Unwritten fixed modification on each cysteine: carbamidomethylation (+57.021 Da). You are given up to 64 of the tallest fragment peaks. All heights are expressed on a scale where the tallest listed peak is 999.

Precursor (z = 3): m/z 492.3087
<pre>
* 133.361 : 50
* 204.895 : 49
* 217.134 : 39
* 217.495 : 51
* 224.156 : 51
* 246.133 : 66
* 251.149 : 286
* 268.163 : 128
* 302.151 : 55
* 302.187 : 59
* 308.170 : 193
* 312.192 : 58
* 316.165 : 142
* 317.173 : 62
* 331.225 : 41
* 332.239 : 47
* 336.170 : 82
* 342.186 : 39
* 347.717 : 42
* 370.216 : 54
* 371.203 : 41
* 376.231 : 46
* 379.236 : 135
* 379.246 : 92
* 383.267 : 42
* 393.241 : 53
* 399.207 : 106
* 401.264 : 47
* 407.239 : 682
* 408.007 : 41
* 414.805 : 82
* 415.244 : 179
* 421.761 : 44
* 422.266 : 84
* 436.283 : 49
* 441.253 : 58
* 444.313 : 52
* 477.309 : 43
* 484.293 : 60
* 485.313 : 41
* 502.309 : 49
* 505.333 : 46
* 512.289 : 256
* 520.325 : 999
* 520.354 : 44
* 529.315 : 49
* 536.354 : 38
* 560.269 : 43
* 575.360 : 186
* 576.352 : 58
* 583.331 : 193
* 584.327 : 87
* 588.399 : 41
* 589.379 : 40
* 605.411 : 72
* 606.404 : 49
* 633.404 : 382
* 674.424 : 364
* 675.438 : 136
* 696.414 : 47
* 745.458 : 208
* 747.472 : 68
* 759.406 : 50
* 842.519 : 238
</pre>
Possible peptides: {"HLGVILPAVMLALK": "99%"}
PTMs: none; Theoretical neutral mass: 1473.9105 Da; Precursor error: -4.2 ppm; Explained intensity: 62%; Bonds covered: 9 of 13; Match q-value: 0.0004; Organism: Homo sapiens; Order not fixed by the main ion series: H1-L2, L11-K14
Identified fragments: b2+ at 251.15; PAV internal at 268.16; AVM internal at 302.15; b3+ at 308.17; MLA internal at 316.17; a4+ at 379.25; PAVM internal at 399.21; b4+ at 407.24; y8++ at 421.76; y4+ at 444.31; b5-H2O+ at 502.31; PAVML internal at 512.29; b5+ at 520.33; y5+ at 575.36; a6+ at 605.41; b6+ at 633.40; y6+ at 674.42; y7+ at 745.46; y8+ at 842.52

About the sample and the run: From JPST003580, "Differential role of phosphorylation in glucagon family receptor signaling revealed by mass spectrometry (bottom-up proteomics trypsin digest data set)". The biological source of the sample is Homo sapiens. The sample: strain: FreeStyle 293-F; material: cells; treatment: biotinylated GCGR agonist; dose: 1 µM; time: 10 min. Cleaved with trypsin.